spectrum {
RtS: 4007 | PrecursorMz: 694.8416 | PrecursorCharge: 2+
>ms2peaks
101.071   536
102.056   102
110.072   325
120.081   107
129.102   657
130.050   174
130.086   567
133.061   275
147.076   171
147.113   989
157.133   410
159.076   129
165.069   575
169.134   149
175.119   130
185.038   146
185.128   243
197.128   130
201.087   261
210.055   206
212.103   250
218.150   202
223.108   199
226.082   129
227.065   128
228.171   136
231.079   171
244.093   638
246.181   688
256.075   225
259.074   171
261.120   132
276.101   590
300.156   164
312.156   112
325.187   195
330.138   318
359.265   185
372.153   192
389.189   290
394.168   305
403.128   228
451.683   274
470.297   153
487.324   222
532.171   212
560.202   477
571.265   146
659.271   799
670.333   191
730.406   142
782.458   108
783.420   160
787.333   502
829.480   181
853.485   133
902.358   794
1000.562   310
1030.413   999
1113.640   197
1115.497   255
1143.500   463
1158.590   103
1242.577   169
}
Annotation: y1 (147.11); y2 (246.18); y3 (359.27); y4 (487.32); y6 (730.41); y7 (829.48); y10 (1158.59); b2 (231.08); b5 (560.20); b6 (659.27); b7 (787.33); b8 (902.36); b9 (1030.41); b10 (1143.50); b11 (1242.58); y1-H2O (129.10); y1-NH3 (130.09); y2-H2O (228.17); y4-NH3 (470.30); a10 (1115.50); int(AE) (201.09); int(QD) (244.09); int(QDQ) (372.15); Imm-Q (101.07); Imm-E (102.06)
Candidate sequences:
1. M[Oxidation]T[Dehydrated]AEEVQDQIVK (0.85)
Modified residues: oxidation on M1 and dehydration on T2 | Theoretical neutral mass: 1387.6653 Da | Bond coverage: 8 of 11 | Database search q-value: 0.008 | Observed mass: 1387.669 Da | Order taken from the database: M1-T2, A3-E5

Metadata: The study covers Caenorhabditis elegans and Homo sapiens. For digestion, trypsin was used. The fragmentation method was HCD, and the measurements were made on Q Exactive HF.